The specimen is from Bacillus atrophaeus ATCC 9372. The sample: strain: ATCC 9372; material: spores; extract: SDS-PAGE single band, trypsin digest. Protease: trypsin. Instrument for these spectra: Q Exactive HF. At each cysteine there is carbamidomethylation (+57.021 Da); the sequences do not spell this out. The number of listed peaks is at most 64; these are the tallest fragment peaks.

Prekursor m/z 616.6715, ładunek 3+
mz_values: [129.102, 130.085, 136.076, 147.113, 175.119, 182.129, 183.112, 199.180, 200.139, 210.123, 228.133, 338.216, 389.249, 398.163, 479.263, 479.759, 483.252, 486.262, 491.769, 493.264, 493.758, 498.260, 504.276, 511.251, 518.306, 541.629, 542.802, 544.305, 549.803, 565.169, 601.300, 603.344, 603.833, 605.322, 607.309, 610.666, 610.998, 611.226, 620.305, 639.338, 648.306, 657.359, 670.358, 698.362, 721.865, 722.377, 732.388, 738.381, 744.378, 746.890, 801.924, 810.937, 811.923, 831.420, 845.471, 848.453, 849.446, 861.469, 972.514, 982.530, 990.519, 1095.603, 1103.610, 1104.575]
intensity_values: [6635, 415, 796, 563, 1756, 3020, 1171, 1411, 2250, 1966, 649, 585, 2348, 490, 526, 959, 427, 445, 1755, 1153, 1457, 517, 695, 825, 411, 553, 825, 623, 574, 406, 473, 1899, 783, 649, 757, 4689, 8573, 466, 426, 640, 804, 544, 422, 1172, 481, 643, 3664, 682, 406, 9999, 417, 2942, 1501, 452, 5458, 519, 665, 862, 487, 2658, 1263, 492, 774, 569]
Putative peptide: QVKPGDQLHLEVDITR, secure
Mods: none | Elemental formula: C80H134N24O26 | Theoretical neutral mass: 1846.9901 Da | Explained intensity: 68% | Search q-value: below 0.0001 | Protein's organism: Bacillus atrophaeus | Stretches of unproven order: Q1-V2, G5-Q7, I14-T15
Annotated peaks: y13(2+) = 746.89, parent-NH3(3+) = 611.00, y7 = 845.47, parent-H2O(3+) = 610.67, y6 = 732.39, y14(2+) = 810.94, y8 = 982.53, y3 = 389.25, a2 = 200.14, b2-H2O = 210.12, y5 = 603.34, y1 = 175.12, y8(2+) = 491.77, b9-NH3(2+) = 493.76, y12(2+) = 698.36, b9-H2O(2+) = 493.26, int(PGDQL) = 511.25, int(PGDQLH) = 648.31, y4 = 504.28, y13-NH3(2+) = 738.38, b8-NH3 = 849.45, b2 = 228.13, b3-H2O = 338.22, b10-H2O(2+) = 549.80, int(HLEV) = 479.26, b8-H2O = 848.45, y13(3+) = 498.26, y9 = 1095.60, int(PGDQ) = 398.16, b13-NH3(2+) = 721.87, y4-H2O = 486.26, y8-NH3(2+) = 483.25, y14-H2O(2+) = 801.92